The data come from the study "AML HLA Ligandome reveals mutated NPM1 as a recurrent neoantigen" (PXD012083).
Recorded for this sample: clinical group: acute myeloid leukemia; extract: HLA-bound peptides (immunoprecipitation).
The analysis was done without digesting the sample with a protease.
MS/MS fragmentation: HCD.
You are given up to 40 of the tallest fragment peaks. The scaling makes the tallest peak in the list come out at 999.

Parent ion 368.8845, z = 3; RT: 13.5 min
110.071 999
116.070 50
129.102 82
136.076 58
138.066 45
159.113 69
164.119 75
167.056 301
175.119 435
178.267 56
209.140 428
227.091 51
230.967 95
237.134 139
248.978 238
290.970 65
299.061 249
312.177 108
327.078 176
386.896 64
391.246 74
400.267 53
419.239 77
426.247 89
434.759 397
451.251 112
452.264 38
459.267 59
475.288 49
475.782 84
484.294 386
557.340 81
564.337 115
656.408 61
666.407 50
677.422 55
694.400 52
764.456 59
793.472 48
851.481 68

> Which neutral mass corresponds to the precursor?
That works out to 1103.632 Da: (m/z − 1.00728) × 3.

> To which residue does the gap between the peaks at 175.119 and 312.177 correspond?
They sit 137.058 apart, and that matches histidine (H) (residue mass 137.059).

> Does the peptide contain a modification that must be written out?
No modifications to list.

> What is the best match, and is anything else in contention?
1. HVSSLIRHR 99%

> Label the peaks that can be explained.
mz,ion
110.071,H immonium
175.119,y1
209.140,a2
237.134,b2
312.177,y2
391.246,y6^2
426.247,y7-17^2
434.759,y7^2
451.251,y3-17
475.288,y8-18^2
475.782,y8-17^2
484.294,y8^2
564.337,y4-17
677.422,y5-17
764.456,y6-17
793.472,b7
851.481,y7-17

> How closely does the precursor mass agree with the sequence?
Calculated m/z 368.8843 implies an error of +0.4 ppm.

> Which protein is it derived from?
Zinc finger protein 865 (ZNF865, P0CJ78), residues 263 to 271.

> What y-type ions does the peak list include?
y1, y2, y6, y7 and y8.